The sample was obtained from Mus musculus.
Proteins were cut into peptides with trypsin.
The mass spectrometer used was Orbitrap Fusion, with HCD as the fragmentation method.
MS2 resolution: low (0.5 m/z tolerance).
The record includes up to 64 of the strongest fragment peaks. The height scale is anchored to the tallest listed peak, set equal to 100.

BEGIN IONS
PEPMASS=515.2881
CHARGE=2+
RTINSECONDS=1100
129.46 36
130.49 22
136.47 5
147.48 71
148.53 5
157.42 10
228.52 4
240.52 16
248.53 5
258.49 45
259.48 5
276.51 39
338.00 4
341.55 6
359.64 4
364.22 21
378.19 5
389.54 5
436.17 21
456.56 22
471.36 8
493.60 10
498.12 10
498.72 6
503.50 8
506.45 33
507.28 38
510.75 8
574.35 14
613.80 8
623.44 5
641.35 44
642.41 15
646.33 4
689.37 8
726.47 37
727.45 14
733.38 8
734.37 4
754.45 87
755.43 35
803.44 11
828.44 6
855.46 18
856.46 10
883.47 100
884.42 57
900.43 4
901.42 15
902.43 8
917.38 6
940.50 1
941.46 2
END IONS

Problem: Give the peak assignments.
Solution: 574.35: y6, 689.37: y7 +D, 641.35: b7, 754.45: b8 +I, 883.47: b9 +E, 828.44: y8-NH3, 940.50: y9-H2O, 941.46: y9-NH3, 623.44: b7-H2O, 855.46: a9, 506.45: precursor-H2O²⁺, 642.41: b7 iso1, 755.43: b8 iso1, 884.42: b9 iso1

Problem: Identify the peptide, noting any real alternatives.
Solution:
- ALRDAGGIEK	0.99

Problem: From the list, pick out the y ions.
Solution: y6 and y7.